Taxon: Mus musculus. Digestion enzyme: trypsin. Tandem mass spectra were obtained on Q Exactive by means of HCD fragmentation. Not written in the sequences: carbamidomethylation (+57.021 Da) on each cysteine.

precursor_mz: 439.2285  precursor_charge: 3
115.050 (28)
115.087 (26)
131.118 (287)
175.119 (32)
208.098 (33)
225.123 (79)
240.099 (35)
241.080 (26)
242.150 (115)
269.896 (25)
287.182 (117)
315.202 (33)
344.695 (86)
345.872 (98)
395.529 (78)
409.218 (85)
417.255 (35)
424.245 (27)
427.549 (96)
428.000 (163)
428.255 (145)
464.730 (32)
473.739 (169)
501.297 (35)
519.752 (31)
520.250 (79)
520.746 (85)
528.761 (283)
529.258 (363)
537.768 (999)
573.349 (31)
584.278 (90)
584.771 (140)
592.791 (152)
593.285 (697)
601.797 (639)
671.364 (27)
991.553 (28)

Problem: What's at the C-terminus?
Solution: R, that is, arginine.

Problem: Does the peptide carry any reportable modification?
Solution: Yes, report a diglycine remnant of ubiquitin on K8.

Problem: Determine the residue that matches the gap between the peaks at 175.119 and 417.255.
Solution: The interval measures 242.136 and matches lysine (K) with a diglycine remnant of ubiquitin, residue mass 242.138.

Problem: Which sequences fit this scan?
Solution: LQQEEDRK[GG]R
Assignment confidence: 0.99

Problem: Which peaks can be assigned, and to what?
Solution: y1 (175.119), b2-NH3 (225.123), b2 (242.150), y3(2+) (287.182), y4(2+) (344.695), y5(2+) (409.218), y2 (417.255), y6-H2O(2+) (464.730), y6(2+) (473.739), y7-H2O(2+) (528.761), y7-NH3(2+) (529.258), y7(2+) (537.768), y8-H2O(2+) (592.791), y8-NH3(2+) (593.285), y8(2+) (601.797), y4-NH3 (671.364)

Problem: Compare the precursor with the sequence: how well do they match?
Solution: theoretical_mz=439.2286; error=-0.3 ppm.

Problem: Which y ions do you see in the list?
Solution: y1, y2, y3, y4, y5, y6, y7 and y8.